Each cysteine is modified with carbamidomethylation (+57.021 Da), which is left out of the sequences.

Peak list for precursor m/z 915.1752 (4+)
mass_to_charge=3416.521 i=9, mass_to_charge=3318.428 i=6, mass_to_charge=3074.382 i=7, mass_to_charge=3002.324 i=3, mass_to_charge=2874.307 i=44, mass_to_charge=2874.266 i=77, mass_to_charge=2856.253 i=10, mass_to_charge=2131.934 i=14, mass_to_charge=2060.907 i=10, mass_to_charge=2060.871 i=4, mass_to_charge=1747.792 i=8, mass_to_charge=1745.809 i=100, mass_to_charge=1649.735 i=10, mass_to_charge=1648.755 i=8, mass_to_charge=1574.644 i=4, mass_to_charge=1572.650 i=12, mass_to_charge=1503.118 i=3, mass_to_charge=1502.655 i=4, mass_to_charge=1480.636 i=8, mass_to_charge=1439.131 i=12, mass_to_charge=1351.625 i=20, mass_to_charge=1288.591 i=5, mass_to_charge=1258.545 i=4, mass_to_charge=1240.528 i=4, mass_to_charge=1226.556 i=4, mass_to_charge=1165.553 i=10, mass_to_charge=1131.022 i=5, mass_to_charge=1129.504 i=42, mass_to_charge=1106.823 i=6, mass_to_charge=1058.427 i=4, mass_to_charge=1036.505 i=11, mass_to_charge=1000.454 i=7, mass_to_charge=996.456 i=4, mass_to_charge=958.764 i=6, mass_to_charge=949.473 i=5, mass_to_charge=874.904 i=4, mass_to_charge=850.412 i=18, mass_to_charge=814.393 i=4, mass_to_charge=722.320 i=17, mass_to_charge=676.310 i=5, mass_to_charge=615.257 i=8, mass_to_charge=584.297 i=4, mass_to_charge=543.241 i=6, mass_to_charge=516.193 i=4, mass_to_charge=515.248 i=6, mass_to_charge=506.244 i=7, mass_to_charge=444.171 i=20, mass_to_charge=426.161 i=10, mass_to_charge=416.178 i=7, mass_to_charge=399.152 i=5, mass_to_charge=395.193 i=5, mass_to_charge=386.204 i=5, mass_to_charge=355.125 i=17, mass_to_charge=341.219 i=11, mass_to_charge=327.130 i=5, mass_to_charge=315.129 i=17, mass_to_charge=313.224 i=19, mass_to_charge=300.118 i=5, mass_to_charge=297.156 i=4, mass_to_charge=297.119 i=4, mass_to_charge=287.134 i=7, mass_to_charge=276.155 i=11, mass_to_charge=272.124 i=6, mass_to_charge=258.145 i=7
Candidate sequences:
1. AGIVN[Deamidated]GAAEPSDSEVKAGEEPPAEGEESVKSETEEK, 65%
What each peak is: 276.155: y2 | 506.244: y4 | 722.320: y6 | 850.412: y7 | 949.473: y8 | 1036.505: y9 | 1165.553: y10 | 1351.625: y12 | 676.310: y12++ | 1480.636: y13 | 1648.755: y15 | 1745.809: y16 | 2060.907: y19 | 2131.934: y20 | 2874.307: y27 | 958.764: y27+++ | 3074.382: y29 | 3416.521: y33 | 341.219: b4 | 584.297: b7 | 258.145: y2-H2O | 2856.253: y27-H2O | 996.456: b21-H2O++ | 1747.792: b35-NH3++ | 313.224: a4 | 272.124: int. VN[Deamidated]G | 300.118: int. PSD | 315.129: int. N[Deamidated]GAA | 386.204: int. KAGE | 395.193: int. EPPA | 516.193: int. PSDSE | 615.257: int. PSDSEV

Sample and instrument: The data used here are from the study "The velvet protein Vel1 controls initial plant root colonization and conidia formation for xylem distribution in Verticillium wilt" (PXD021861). organism=Verticillium dahliae JR2. Sample details: strain: JR2; material: mycelium; medium: potato dextrose medium; time: 72 h growth; extract: GFP-Trap affinity pull-down. Digestion was done with trypsin. MS instrument: Q Exactive HF. The software merged each recognised isotope cluster into one peak at charge 1.